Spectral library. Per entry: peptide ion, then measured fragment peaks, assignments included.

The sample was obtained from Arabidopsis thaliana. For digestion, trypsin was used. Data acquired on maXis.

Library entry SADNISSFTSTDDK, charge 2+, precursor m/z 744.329
1329.582[57] y12
1100.511[50] y10
1051.585[31]
987.426[999] y9
969.411[63] y9-H2O
900.395[195] y8
887.488[48]
823.318[33]
813.356[65] y7
747.391[27]
742.341[41]
726.807[29]
666.292[170] y6
625.375[35]
571.239[33] b6-NH3
565.246[66] y5
553.230[38]
543.241[30]
534.219[35]
526.293[39]
520.191[28]
512.284[32]
501.230[94] b5
497.282[116]
484.200[83] b5-NH3
478.212[72] y4
473.235[154] a5
466.194[29]
456.207[78]
395.154[34]
388.144[192] b4
377.164[27] y3
371.117[40] b4-NH3
370.135[49] b4-H2O
343.160[56] internal DNI
343.125[118]
288.202[36]
274.101[36] b3
230.077[37] internal DN
226.117[31]
Chance of being right: 99%

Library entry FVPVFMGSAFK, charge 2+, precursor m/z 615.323
983.505[353] y9
896.427[78]
894.413[73]
886.445[117] y8
844.350[65]
823.386[97]
788.420[75]
787.379[999] y7
769.371[61] y7-H2O
755.218[71]
680.344[70]
678.346[65]
659.302[53]
640.310[309] y6
613.338[575]
613.278[112]
580.270[71]
565.270[116]
543.272[81]
541.232[93]
532.260[48] internal PVFMG
530.249[63]
509.271[249] y5
494.209[198]
469.717[67]
451.252[86]
439.220[74]
436.220[72]
419.128[80]
391.160[70]
388.165[91]
377.181[76]
366.185[104]
348.129[54]
344.197[166] b3
321.130[231]
294.189[83]
247.146[63] b2
234.126[81]
217.099[70]
Chance of being right: 99%